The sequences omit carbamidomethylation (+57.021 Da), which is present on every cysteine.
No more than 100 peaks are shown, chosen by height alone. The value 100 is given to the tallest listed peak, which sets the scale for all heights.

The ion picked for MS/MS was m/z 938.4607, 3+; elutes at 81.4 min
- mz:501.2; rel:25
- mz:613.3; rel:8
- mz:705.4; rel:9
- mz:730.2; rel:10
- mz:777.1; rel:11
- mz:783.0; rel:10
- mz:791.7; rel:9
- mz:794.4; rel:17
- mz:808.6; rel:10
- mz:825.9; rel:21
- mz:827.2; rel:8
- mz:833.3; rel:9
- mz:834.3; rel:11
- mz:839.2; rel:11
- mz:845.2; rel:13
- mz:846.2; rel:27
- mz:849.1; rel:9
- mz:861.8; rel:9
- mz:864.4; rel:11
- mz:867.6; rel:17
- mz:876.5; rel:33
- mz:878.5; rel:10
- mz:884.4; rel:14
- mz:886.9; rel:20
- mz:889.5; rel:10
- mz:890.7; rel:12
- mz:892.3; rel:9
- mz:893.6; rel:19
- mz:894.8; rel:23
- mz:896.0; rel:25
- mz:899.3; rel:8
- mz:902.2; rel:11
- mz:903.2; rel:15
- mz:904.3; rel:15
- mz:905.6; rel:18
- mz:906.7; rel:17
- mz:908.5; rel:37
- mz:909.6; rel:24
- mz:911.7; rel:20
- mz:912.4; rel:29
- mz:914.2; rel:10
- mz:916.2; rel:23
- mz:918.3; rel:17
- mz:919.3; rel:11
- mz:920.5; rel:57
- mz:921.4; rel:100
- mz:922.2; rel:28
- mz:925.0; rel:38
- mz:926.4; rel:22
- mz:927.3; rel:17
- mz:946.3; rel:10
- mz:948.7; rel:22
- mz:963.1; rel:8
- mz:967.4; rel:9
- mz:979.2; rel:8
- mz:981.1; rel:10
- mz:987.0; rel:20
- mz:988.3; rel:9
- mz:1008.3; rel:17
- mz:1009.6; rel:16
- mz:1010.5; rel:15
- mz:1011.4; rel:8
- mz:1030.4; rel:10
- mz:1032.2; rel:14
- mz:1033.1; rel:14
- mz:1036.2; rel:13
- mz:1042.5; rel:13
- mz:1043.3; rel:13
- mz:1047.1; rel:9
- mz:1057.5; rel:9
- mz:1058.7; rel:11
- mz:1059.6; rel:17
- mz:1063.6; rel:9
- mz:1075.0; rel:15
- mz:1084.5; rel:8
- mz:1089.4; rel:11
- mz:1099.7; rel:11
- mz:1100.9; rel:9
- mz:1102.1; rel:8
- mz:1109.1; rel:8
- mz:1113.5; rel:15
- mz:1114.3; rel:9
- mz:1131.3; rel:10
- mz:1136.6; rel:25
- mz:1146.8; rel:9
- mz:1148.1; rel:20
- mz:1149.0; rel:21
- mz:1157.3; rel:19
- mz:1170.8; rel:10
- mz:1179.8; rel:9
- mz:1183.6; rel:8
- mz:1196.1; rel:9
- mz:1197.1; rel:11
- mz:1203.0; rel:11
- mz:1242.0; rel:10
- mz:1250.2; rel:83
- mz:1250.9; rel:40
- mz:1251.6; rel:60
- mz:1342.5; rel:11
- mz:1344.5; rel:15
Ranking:
* EGKPMAELAVWMEVEAHQFEPVASK, 0.99
Precursor error: +1.4 ppm | Intensity explained: 14% | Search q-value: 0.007 | Residues the ladder does not order: E1-G2, P4-E7, L8-E15, Q18-E20, P21-K25
Marked peaks:
  501.2 y5
  613.3 y6-NH3
  876.5 y23³⁺
  905.6 y8
  1036.2 y18²⁺
  1042.5 y9
  1113.5 y10
  1114.3 y10 isotope
  1157.3 b20²⁺
  1250.2 y22²⁺

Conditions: Proteolysis was carried out with trypsin. Ion dissociation was performed by CID. Fragments were measured at unit resolution, so match them within 0.5 m/z.